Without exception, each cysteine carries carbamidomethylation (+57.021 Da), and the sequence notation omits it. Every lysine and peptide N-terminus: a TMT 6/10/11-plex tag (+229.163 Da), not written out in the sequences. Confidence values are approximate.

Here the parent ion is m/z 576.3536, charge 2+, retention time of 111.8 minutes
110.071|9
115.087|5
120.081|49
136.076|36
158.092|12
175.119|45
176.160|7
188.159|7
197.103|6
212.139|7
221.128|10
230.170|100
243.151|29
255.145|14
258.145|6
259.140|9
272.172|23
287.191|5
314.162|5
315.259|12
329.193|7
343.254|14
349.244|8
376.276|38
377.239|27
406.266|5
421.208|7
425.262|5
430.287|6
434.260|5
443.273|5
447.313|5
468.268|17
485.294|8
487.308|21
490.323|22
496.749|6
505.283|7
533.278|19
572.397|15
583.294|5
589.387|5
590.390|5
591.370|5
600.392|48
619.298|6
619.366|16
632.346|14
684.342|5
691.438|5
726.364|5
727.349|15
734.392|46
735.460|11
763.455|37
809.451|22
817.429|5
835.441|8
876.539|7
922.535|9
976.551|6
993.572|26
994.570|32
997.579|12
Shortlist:
- ISGLYLTR: 0.99
Mass error: +1.2 ppm; Share of listed intensity explained: 41%; Residues whose order the peaks leave open: none
Ion assignments:
| m/z | ion |
|---|---|
| 136.076 | immonium Y |
| 158.092 | y1-17 |
| 175.119 | y1 |
| 230.170 | whole tag |
| 258.145 | int SGL |
| 259.140 | y2-17 |
| 315.259 | a1 |
| 343.254 | b1 |
| 421.208 | int SGLY |
| 430.287 | b2 |
| 487.308 | b3 |
| 572.397 | a4 |
| 600.392 | b4 |
| 735.460 | a5 |
| 763.455 | b5 |
| 809.451 | y7 |
| 876.539 | b6 |
Likely also present: FLEDTFGSDGRPR (3+, m/z 575.96): y2 272.172, y4 485.294, b2 490.323, b3 619.366, b4 734.392, b5 835.441

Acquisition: The sample was taken from Sus scrofa domesticus. The study compares lung proteomes of control pigs and pigs that breathed hydrogen sulfide, using this as a test case for MS2, SPS-MS3 and real-time-search MS3 acquisition of TMT-labelled peptides. All conditions are pooled in one TMT 11-plex, so each run holds a mix of control and H2S samples and differs only in acquisition method. Protease: trypsin. Measured on Orbitrap Fusion Lumos (HCD).